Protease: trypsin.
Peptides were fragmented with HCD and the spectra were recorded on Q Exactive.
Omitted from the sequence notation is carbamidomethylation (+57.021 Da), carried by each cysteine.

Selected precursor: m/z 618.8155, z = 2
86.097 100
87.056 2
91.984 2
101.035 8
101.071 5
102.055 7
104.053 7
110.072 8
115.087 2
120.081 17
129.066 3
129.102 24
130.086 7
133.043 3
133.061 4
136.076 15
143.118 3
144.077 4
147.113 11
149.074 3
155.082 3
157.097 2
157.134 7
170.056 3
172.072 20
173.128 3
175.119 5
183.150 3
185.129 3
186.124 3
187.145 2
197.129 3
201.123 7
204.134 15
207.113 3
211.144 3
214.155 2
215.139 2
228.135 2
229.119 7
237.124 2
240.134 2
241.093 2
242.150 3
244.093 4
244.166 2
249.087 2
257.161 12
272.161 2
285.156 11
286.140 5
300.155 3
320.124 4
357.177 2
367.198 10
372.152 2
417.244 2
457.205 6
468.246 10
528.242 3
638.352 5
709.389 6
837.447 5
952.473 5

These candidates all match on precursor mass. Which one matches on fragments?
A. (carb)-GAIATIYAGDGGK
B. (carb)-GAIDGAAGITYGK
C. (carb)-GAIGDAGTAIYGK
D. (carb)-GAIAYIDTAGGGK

B fits best. In terms of matched b and y ions, the counts are 6 for A, 13 for B, 10 for C and 6 for D.

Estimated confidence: fairly confident, 90%
Marked peaks: 86.10 [Imm-L/I]; 101.04 [b1]; 101.07 [int GA-CO]; 129.07 [int GA]; 129.10 [y1-H2O]; 130.09 [y1-NH3]; 136.08 [Imm-Y]; 144.08 [a2]; 147.11 [y1]; 157.13 [int AI-CO]; 172.07 [b2]; 185.13 [int AI]; 186.12 [y2-H2O]; 187.15 [int IT-CO]; 197.13 [int IT-H2O]; 201.12 [int ID-CO]; 204.13 [y2]; 215.14 [int IT]; 229.12 [int ID]; 242.15 [int AGI]; 244.09 [int DGA]; 257.16 [a3]; 272.16 [int GIT]; 285.16 [b3]; 286.14 [int IDG]; 300.16 [int AID]; 357.18 [int AIDG]; 367.20 [y3]; 457.21 [b5]; 468.25 [y4]; 528.24 [b6]; 638.35 [y6]; 709.39 [y7]; 837.45 [y9]; 952.47 [y10]